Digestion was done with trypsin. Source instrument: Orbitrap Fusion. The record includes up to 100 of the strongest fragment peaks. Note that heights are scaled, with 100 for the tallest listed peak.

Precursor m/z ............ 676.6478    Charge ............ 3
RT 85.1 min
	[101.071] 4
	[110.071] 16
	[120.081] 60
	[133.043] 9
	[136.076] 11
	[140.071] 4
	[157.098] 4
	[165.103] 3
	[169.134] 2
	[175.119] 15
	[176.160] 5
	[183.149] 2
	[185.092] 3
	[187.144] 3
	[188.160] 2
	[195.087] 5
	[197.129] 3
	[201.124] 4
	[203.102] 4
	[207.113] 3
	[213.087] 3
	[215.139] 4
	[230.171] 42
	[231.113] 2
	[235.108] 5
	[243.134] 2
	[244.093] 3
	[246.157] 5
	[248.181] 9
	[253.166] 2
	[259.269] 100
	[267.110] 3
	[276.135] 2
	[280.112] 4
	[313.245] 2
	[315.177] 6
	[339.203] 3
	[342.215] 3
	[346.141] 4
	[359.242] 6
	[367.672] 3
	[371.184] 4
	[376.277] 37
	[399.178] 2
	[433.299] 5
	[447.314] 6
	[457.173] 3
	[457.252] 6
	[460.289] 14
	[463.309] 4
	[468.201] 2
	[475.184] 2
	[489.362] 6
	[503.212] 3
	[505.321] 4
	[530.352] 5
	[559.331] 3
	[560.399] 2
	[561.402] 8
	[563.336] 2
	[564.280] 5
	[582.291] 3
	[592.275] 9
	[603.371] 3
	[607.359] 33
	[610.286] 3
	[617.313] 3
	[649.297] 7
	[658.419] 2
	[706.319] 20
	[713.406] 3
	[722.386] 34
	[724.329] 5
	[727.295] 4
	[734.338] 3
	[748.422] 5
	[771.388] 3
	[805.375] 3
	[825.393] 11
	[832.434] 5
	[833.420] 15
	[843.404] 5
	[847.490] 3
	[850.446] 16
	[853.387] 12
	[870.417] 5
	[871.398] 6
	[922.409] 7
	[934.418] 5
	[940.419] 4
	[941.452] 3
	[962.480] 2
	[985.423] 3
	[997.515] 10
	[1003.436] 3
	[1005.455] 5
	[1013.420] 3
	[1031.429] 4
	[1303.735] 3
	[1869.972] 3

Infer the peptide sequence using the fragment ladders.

Taking the precursor at m/z 676.6478 with its charge of 3+, we get a neutral mass of 2026.922 Da.

y fragments, read from the C-terminus, starting with one water and one proton (19.018):
y1 175.119: +156.101 = R
y2 246.157: +71.038 = A
y3 359.242: +113.085 = L/I
y4 460.289: +101.047 = T
y5 607.359: +147.070 = F
y6 722.386: +115.027 = D
y7 850.446: +128.060 = Q
y8 997.515: +147.069 = F
Spacing between the final y ion and MH+: 1030.41 = unidentified residues

b series, reading in from the N-terminus, initial value a proton (1.007):
b ion 610.286: +609.279 = unidentified residues
b ion 724.329: +114.043 = tentatively N, or G + G
b ion 871.398: +147.069 = F
b ion 1031.429: +160.031 = C(+57.02)

What the steps support is [609.279 Da][114.043 Da]FC(cam)FQDFTLAR; they leave the rest open. Read L as L or I.

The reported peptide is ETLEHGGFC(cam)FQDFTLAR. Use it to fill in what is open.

ETLEH accounts for the 609.279 gap (calc. 609.276).
GG accounts for the 114.043 gap (calc. 114.043).
Total: 2026.921 Da calculated, 2026.922 Da from the precursor.

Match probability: 0.99
What each peak is: imm. Q at 101.071, imm. H at 110.071, imm. F at 120.081, imm. C(cam) at 133.043, y1 at 175.119, internal TL-CO at 187.144, internal HG at 195.087, internal TL-H2O at 197.129, a2 at 203.102, b2-H2O at 213.087, internal TL at 215.139, internal LE at 243.134, internal QD at 244.093, y2 at 246.157, internal EH at 267.110, internal FQ at 276.135, y3-NH3 at 342.215, y3 at 359.242, internal HGGF at 399.178, y4 at 460.289, a5 at 582.291, b5-H2O at 592.275, y5 at 607.359, b5 at 610.286, b6-H2O at 649.297, b7-H2O at 706.319, y6 at 722.386, b7 at 724.329, y7-H2O at 832.434, y7-NH3 at 833.420, a8 at 843.404, y7 at 850.446, b8-H2O at 853.387, b8 at 871.398, y8 at 997.515, a9 at 1003.436, b9-H2O at 1013.420, b9 at 1031.429